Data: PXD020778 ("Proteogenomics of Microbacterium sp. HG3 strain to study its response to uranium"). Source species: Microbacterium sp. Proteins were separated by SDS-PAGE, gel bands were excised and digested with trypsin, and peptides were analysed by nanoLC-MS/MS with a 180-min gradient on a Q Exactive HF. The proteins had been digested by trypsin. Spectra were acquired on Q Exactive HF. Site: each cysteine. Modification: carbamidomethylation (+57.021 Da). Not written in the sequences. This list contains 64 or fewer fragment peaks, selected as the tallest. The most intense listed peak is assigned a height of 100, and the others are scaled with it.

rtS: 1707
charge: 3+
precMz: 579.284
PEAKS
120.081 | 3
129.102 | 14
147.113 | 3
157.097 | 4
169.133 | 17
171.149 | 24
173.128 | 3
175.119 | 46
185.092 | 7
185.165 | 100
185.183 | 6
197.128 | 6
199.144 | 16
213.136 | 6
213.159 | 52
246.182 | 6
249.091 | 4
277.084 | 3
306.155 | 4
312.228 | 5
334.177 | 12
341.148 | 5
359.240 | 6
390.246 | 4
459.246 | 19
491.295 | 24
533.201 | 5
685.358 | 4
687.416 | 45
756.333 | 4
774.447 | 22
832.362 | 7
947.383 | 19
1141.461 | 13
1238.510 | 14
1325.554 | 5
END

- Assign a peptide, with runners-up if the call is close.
  IVVVSPGHDEEDFHR [near certain, 99%]

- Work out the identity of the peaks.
  y1 = 175.119, y3 = 459.246, y6 = 832.362, y7 = 947.383, y9 = 1141.461, y10 = 1238.510, y11 = 1325.554, b2 = 213.159, b3 = 312.228, a2 = 185.165, SP-CO internal = 157.097, VV-CO internal = 171.149, SP internal = 185.092, VV internal = 199.144, immonium F = 120.081
Likely also present: M[Oxidation]EQQIDSLSPVTSKR/3 at m/z 578.96, with b2 = 277.084, y3 = 390.246, y4 = 491.295, b4 = 533.201, y6 = 687.416, y7 = 774.447